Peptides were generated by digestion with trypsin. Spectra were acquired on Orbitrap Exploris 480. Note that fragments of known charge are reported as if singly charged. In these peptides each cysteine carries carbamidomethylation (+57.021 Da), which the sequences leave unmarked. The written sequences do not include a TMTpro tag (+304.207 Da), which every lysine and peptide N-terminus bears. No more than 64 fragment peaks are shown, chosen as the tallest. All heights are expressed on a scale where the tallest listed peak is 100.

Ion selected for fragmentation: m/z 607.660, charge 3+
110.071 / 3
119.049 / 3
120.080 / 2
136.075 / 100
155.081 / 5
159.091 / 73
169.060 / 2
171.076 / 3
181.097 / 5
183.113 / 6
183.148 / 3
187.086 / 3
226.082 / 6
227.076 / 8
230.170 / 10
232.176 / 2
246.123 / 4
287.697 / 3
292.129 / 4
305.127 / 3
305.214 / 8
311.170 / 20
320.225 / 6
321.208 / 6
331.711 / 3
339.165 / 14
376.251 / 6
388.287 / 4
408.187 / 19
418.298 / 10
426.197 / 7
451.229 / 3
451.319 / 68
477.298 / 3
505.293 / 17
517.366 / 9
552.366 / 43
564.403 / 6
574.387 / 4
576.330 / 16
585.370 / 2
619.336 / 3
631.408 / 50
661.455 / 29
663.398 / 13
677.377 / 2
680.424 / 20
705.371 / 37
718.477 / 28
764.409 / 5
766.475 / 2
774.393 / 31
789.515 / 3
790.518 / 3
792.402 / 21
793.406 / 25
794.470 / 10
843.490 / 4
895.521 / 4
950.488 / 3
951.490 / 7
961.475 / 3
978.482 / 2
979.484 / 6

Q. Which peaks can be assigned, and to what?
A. {"136.075": "immonium Y", "159.091": "immonium W", "292.129": "int(YQ)", "305.214": "intact tag", "331.711": "y(3)-H2O++", "376.251": "b(1)+", "451.319": "y(1)+", "477.298": "a(2)+", "505.293": "b(2)+", "552.366": "y(2)+", "576.330": "b(3)+", "663.398": "y(3)-NH3+", "677.377": "a(4)+", "680.424": "y(3)+", "705.371": "b(4)+", "764.409": "a(5)+", "774.393": "b(5)-H2O+", "792.402": "b(5)+", "843.490": "y(4)+", "950.488": "a(6)+", "978.482": "b(6)+"}

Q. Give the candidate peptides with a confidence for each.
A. AEAESWYQTK
Probability correct: 0.99
Also possible: none found

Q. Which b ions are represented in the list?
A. b1, b2, b3, b4, b5 and b6.

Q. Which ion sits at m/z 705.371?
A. The peak at m/z 705.371 belongs to b(4)+, i.e. the first 4 residues (AEAE), charge 1+.